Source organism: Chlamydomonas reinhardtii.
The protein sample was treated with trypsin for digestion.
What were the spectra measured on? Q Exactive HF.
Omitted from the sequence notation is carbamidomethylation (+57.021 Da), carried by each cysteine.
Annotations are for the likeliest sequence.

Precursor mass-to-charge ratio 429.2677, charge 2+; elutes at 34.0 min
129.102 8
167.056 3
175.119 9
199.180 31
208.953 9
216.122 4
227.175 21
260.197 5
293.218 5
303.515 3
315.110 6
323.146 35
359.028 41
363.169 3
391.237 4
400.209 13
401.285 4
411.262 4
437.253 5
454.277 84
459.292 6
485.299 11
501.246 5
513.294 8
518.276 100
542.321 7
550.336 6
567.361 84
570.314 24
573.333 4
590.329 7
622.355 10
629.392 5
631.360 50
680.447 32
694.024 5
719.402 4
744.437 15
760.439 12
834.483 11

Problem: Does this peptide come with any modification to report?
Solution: Reportable modification: yes; oxidation on M5.

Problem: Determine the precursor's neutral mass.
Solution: Result 856.521 Da; calc: (m/z − 1.00728) × 2.

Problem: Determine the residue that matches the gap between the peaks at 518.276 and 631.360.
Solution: Gap 113.084: leucine or isoleucine (L/I), residue mass 113.084.

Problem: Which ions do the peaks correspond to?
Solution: 518.276 (y4), 567.361 (y5-CH4SO), 454.277 (y4-CH4SO), 631.360 (y5), 680.447 (y6-CH4SO), 199.180 (a2), 227.175 (b2), 744.437 (y6), 175.119 (y1), 501.246 (y4-NH3)

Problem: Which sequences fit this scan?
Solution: LLLPM(+15.99)VR (prob. 0.98)
Likely interfering peptide: RWGLGPYAQIK, 3+, precursor 430.24. Ions: 260.197 (y2), 400.209 (b3), 459.292 (y4), 513.294 (b4), 570.314 (b5), 622.355 (y5)